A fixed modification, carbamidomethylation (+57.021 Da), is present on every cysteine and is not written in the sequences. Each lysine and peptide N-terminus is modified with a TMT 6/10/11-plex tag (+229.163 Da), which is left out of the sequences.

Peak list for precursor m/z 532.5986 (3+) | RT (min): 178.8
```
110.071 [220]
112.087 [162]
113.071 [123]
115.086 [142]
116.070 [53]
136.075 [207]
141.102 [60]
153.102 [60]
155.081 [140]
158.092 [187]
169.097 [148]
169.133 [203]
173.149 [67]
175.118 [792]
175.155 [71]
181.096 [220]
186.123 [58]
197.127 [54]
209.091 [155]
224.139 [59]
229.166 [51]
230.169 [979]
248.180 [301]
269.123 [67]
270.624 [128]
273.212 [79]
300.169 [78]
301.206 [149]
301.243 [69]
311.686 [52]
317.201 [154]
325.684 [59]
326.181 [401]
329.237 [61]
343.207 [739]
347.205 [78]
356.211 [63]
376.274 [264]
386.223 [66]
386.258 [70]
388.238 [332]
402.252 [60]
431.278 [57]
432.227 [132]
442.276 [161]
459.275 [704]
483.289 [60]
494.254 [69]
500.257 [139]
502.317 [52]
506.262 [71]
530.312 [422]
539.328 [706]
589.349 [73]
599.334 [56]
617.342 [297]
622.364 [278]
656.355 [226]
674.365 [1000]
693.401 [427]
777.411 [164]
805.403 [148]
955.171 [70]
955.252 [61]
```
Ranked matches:
  SAAASGMAT[Phospho]PVPAR (99%)
Modifications: phosphorylation on T9
Error: -0.1 ppm
Cleavages seen: 11 of 13
Protein match: Cyclic nucleotide-binding domain-containing protein (CHLRE_16g674550v5, A0A2K3CVH6)
Location: 1105-1118
Protein's organism: Chlamydomonas reinhardtii
Observed mass: 1594.774 Da
Fragment matches: 175.118 y1; 343.207 y3; 442.276 y4; 539.328 y5; 317.201 b1; 388.238 b2; 459.275 b3; 530.312 b4; 617.342 b5; 674.365 b6; 805.403 b7; 158.092 y1-NH3; 326.181 y3-NH3; 622.364 y6-H3PO4; 311.686 y6-H3PO4 2+; 693.401 y7-H3PO4; 347.205 y7-H3PO4 2+; 599.334 b5-H2O; 656.355 b6-H2O; 431.278 a3; 502.317 a4; 589.349 a5; 777.411 a7; 141.102 internal PA-CO; 169.097 internal PA; 169.133 internal PV-CO; 197.127 internal PV; 112.087 imm. R-NH3; 230.169 cleaved tag

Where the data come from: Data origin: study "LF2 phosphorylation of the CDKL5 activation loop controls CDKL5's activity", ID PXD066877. Species of origin: Chlamydomonas reinhardtii. Sample details: method: TMT 6-plex, Q Exactive Plus. Protease used: trypsin. Fragmentation method: HCD.